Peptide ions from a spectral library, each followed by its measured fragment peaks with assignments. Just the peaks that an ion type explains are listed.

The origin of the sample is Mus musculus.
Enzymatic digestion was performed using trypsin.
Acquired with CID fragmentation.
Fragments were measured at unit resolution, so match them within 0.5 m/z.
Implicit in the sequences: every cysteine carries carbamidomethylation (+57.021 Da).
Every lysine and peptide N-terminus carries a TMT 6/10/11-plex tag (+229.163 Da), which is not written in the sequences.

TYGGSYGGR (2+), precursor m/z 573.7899
175.08 [4] [y1]
331.20 [11] [b1]
435.06 [3] [y4-NH3]
452.14 [3] [y4]
466.21 [3] [a2]
494.14 [9] [b2]
521.07 [4] [y5-H2O]
564.86 [100] [prec-H2O^2]
596.18 [3] [y6]
608.16 [4] [b4]
653.17 [16] [y7]
677.25 [4] [b5-H2O]
695.13 [16] [b5]
696.13 [3] [b5 isotope]
816.15 [28] [y8]
817.21 [4] [y8 isotope]
858.17 [16] [b6]
859.16 [3] [b6 isotope]
915.19 [13] [b7]
916.08 [2] [b7 isotope]
954.22 [2] [b8-H2O]
972.23 [18] [b8]
Confidence: 0.99

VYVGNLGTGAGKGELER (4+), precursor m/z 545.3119
517.19 [40] [b8^2]
529.99 [47] [y14^3]
652.26 [100] [y11^2]
699.91 [55] [y12-H2O^2]
Confidence: 0.98

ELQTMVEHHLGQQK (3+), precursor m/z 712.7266
376.34 [19] [y1]
377.33 [6] [y1 isotope]
470.34 [42] [y6^2]
504.29 [14] [y2]
530.85 [4] [b7^2]
538.84 [38] [y7^2]
594.33 [4] [y8-H2O^2]
599.44 [48] [b8^2]
603.57 [7] [y8^2]
632.47 [11] [y3]
653.04 [4] [y9^2]
658.90 [15] [b9-H2O^2]
667.87 [100] [b9^2]
689.31 [78] [y4]
690.30 [13] [y4 isotope]
701.16 [14] [b4]
702.22 [6] [b4 isotope]
706.84 [73] [prec-H2O^3]
724.40 [41] [b10^2]
752.99 [19] [b11^2]
802.35 [55] [y5]
803.54 [13] [y5 isotope]
816.87 [21] [b12^2]
832.48 [9] [b5]
889.59 [9] [y13^2]
931.41 [10] [b6]
939.38 [14] [y6]
1060.41 [35] [b7]
1061.38 [9] [b7 isotope]
1197.58 [29] [b8]
1198.59 [6] [b8 isotope]
Confidence: 0.99